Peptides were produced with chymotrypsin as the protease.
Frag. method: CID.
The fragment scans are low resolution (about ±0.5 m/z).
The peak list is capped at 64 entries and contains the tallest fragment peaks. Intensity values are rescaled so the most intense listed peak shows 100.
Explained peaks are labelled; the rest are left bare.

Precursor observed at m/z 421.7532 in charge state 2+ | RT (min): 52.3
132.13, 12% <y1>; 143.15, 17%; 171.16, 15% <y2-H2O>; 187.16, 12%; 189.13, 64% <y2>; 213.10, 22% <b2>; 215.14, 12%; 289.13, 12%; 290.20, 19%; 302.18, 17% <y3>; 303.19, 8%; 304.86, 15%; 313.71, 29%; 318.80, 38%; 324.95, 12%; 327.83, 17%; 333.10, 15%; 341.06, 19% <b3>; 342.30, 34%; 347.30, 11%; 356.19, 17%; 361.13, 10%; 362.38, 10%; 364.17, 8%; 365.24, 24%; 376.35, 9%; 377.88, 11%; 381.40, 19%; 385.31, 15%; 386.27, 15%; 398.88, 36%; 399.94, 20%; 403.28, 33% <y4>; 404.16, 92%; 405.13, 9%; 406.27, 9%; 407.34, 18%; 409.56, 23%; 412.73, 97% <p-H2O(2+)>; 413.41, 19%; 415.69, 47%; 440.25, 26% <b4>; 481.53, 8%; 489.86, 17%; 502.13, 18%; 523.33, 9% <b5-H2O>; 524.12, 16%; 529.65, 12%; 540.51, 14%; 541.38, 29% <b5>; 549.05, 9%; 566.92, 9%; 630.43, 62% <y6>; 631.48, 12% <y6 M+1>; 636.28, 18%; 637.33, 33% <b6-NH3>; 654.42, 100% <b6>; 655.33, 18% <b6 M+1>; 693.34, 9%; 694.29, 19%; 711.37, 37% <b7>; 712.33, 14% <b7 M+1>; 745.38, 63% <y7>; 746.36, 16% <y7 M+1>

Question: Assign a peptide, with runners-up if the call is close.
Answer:
- PDKVTIGL, probability 99%

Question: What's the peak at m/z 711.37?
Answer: m/z 711.37 is assigned as b7, that is, the first 7 residues (PDKVTIG), charge 1+.

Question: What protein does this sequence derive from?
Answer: Inter-alpha-trypsin inhibitor heavy chain H4 (ITIH4, Q14624), residues 840 to 847.

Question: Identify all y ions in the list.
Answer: y1, y2, y3, y4, y6 and y7.

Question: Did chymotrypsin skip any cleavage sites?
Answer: No site was missed.